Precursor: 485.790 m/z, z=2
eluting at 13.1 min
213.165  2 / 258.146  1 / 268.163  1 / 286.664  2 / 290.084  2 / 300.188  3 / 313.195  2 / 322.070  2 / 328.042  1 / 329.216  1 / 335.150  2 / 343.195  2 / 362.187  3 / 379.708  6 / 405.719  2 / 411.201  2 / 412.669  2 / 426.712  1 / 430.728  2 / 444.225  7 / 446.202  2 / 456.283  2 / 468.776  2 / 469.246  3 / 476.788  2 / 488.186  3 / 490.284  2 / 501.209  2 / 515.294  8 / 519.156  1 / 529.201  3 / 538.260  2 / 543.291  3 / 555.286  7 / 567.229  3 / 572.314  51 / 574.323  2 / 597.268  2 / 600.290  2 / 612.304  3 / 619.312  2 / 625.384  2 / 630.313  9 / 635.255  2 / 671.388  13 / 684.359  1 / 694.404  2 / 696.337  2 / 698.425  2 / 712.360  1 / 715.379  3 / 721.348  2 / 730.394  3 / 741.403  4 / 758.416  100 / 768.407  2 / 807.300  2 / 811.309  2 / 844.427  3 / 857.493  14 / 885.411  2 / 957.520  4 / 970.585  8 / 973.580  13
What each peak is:
m/z 258.146: y_4(2+)
m/z 286.664: y_5(2+)
m/z 300.188: b_3
m/z 343.195: VSVG internal
m/z 379.708: y_7(2+)
m/z 456.283: b_5
m/z 476.788: precursor-18(2+)
m/z 515.294: y_4
m/z 555.286: y_5-17
m/z 572.314: y_5
m/z 671.388: y_6
m/z 741.403: y_7-17
m/z 758.416: y_7
m/z 857.493: y_8
Possible identities:
* IVSVGPDRK - firm
Chemical formula: C42H75N13O13
Share of listed intensity explained: 62%
Bond coverage: 5 of 8
From protein: Adenylosuccinate synthetase (purA, A5FHR3)
Organism: Flavobacterium johnsoniae
Precursor neutral mass: 969.565 Da

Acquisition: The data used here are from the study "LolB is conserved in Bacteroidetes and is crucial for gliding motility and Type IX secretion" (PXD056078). The biological material was derived from Flavobacterium johnsoniae. Digested with trypsin. These spectra were measured on timsTOF Pro.